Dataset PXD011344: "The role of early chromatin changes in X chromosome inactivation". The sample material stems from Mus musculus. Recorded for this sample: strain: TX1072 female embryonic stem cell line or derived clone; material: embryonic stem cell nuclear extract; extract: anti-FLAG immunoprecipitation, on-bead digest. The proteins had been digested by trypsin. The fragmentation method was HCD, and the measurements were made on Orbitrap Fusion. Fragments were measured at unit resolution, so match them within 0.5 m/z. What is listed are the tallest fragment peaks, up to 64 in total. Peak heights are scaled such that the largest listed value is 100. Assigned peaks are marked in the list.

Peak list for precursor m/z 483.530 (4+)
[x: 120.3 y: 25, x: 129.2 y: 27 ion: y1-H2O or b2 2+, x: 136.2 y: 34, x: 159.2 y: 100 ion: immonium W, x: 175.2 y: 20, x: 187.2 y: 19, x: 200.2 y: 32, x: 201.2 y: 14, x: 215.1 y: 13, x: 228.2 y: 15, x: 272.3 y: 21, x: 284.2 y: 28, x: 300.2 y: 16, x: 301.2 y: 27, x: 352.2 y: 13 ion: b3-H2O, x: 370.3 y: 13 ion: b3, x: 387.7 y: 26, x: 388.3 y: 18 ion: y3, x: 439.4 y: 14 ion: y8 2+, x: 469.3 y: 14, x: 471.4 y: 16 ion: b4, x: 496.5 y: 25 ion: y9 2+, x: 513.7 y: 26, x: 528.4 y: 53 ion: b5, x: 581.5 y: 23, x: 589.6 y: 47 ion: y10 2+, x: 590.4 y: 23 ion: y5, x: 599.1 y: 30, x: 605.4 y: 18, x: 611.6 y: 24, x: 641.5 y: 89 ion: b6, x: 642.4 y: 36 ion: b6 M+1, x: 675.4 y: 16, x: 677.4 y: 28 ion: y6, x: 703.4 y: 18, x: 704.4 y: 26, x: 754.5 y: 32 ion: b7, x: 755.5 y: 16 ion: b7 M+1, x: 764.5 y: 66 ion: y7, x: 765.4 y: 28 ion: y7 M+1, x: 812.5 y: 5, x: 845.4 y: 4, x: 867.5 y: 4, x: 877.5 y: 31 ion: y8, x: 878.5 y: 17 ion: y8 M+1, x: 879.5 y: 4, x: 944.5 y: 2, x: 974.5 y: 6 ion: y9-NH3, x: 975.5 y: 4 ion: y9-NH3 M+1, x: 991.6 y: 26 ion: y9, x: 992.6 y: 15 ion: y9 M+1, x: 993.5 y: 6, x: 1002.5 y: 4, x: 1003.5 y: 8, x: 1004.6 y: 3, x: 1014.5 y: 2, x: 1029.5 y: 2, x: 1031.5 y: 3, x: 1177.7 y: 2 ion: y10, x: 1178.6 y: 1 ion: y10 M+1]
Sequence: KQITGLLWNLSSSDKLK, 99%
Mods: none
Chemical formula: C87H147N23O26
Protein match: Plakophilin-2 (Pkp2, Q9CQ73)
Organism: Mus musculus